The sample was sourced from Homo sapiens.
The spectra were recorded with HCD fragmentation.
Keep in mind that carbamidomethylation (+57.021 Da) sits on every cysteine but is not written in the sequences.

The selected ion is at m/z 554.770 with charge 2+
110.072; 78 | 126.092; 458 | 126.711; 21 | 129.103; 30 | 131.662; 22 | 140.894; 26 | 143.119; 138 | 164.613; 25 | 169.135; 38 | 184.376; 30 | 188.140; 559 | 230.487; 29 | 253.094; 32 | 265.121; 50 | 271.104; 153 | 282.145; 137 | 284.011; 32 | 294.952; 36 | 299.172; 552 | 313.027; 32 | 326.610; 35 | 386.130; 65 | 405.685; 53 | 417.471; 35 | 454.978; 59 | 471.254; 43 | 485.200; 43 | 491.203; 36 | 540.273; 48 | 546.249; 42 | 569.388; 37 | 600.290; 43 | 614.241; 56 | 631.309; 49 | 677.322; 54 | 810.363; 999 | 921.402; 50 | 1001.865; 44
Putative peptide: (ac)-KQPVEVDHD
P(correct): 0.55
Next best: K(ac)QPVEVDHD (prob. 0.45)
The peaks do not settle the modification site.
Source protein: Carbonic anhydrase 5B, mitochondrial (CA5B, Q9Y2D0) | Position in protein: 249-257 | Organism: Homo sapiens | Measured neutral mass: 1107.525 Da
Peaks accounted for for the leading candidate:
110.072; 78 "imm. H" | 126.092; 458 "none" | 126.711; 21 "none" | 129.103; 30 "none" | 131.662; 22 "none" | 140.894; 26 "none" | 143.119; 138 "a1" | 164.613; 25 "none" | 169.135; 38 "none" | 184.376; 30 "none" | 188.140; 559 "none" | 230.487; 29 "none" | 253.094; 32 "y2-H2O" | 265.121; 50 "none" | 271.104; 153 "y2" | 282.145; 137 "b2-NH3" | 284.011; 32 "none" | 294.952; 36 "none" | 299.172; 552 "b2" | 313.027; 32 "none" | 326.610; 35 "none" | 386.130; 65 "y3" | 405.685; 53 "y7²⁺" | 417.471; 35 "none" | 454.978; 59 "none" | 471.254; 43 "none" | 485.200; 43 "y4" | 491.203; 36 "none" | 540.273; 48 "none" | 546.249; 42 "parent-NH3²⁺" | 569.388; 37 "none" | 600.290; 43 "none" | 614.241; 56 "y5" | 631.309; 49 "none" | 677.322; 54 "PVEVDH internal" | 810.363; 999 "y7" | 921.402; 50 "y8-NH3" | 1001.865; 44 "none"